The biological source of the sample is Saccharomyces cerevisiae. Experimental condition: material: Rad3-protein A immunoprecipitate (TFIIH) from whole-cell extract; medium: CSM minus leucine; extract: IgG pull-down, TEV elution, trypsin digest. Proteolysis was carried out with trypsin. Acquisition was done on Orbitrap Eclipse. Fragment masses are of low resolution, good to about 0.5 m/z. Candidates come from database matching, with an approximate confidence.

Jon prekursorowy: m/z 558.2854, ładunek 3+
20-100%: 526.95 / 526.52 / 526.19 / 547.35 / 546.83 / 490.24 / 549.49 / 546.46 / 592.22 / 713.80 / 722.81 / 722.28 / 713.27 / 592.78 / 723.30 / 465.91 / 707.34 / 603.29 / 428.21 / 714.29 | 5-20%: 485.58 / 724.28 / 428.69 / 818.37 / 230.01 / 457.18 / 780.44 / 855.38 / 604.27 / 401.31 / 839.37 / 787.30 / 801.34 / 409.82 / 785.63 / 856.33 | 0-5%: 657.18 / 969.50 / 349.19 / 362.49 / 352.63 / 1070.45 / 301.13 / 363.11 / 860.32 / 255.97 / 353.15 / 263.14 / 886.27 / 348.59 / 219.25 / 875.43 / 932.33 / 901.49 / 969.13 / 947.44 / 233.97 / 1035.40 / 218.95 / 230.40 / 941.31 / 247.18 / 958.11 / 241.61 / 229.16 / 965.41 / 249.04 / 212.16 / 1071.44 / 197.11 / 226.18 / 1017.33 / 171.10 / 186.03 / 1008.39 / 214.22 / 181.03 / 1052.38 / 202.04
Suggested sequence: NDARPGLMNTLGQASK
Posterior probability: 99%
Monoisotopic mass: 1671.8363 Da | Mass error: -1.1 ppm | Backbone bonds with an ion: 7 of 15 | From protein: Protein MUM2 (MUM2, P38236) | Organism: Saccharomyces cerevisiae | Order not fixed by the main ion series: N1-D2, P5-M8, G12-K16
Fragment assignments: 490.24 is y5 | 603.29 is y6 | 352.63 is y7++ | 818.37 is y8 | 409.82 is y8++ | 722.81 is y14++ | 230.01 is b2 | 301.13 is b3 | 457.18 is b4 | 855.38 is b8 | 428.21 is b8++ | 969.50 is b9 | 485.58 is b9++ | 1070.45 is b10 | 592.22 is b11++ | 801.34 is y8-NH3 | 707.34 is b7-NH3 | 526.95 is b10-H2O++ | 604.27 is y6 13C | 856.33 is b8 13C | 1071.44 is b10 13C